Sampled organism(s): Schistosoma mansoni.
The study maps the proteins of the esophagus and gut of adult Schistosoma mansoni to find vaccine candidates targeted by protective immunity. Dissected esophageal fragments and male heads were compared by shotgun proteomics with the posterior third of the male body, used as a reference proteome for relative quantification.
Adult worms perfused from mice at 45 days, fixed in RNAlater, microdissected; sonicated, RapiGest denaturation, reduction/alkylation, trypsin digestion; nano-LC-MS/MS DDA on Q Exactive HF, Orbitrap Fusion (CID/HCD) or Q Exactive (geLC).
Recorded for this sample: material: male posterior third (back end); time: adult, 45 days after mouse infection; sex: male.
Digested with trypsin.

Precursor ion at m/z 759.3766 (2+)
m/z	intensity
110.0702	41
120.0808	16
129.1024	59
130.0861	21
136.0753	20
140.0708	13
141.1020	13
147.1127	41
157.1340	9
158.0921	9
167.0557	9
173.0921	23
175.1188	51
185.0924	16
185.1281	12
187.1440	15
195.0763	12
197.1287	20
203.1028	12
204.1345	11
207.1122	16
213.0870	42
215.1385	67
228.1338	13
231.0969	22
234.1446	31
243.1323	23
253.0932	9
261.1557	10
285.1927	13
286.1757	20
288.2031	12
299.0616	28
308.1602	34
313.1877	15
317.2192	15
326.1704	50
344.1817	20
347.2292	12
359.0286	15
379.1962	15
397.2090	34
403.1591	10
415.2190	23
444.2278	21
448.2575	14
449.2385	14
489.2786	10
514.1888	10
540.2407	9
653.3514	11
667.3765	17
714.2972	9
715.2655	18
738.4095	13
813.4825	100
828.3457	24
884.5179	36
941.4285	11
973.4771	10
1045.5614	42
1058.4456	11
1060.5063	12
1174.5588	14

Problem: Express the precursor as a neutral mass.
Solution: That works out to 1516.739 Da: (m/z − 1.00728) × 2.

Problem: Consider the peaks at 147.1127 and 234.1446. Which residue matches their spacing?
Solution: The peaks are 87.0319 apart, matching serine (S) with residue mass 87.0320.

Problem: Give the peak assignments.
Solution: 147.1127 = y1 +K, 234.1446 = y2 +S, 347.2292 = y3 +I, 1174.5588 = y11, 231.0969 = b2 +ET, 344.1817 = b3 +I, 1058.4456 = b10, 129.1024 = y1-18, 130.0861 = y1-17, 213.0870 = b2-18, 326.1704 = b3-18, 203.1028 = a2, 110.0702 = immonium H

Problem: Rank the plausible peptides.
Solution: ETINSSSSHDIISK [99%]